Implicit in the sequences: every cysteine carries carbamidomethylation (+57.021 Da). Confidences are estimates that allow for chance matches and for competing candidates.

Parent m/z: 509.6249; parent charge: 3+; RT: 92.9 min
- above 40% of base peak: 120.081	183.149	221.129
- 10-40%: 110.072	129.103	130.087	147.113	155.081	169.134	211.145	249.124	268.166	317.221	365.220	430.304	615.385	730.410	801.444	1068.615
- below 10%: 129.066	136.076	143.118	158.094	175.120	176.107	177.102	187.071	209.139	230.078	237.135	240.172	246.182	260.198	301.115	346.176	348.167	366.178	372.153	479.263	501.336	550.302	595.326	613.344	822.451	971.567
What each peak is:
y1	147.11
y2	260.20
y3	317.22
y4	430.30
y5	501.34
y6	615.39
y7	730.41
y8	801.44
y10	971.57
y11	1068.62
b2	249.12
b3	346.18
b6	613.34
y1-H2O	129.10
y1-NH3	130.09
b6-H2O	595.33
a2	221.13
internal PG	155.08
internal PI-CO	183.15
internal AD	187.07
internal PI	211.15
internal DN	230.08
internal IPG	268.17
internal ADN	301.12
internal PIPG	365.22
internal ADNA	372.15
immonium F	120.08
Peptide matches:
#1 TFPIPGIADNAIGLK - 0.99
Elemental formula: C71H115N17O20
Precursor mass error: +1.6 ppm
Share of listed intensity explained: 80%
Neutral mass: 1525.853 Da

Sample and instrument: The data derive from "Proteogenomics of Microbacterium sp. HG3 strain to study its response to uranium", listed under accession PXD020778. The sample analysed here came from Microbacterium sp. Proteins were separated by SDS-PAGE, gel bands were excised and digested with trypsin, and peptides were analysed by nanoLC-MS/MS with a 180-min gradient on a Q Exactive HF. Protease used: trypsin. Source instrument: Q Exactive HF.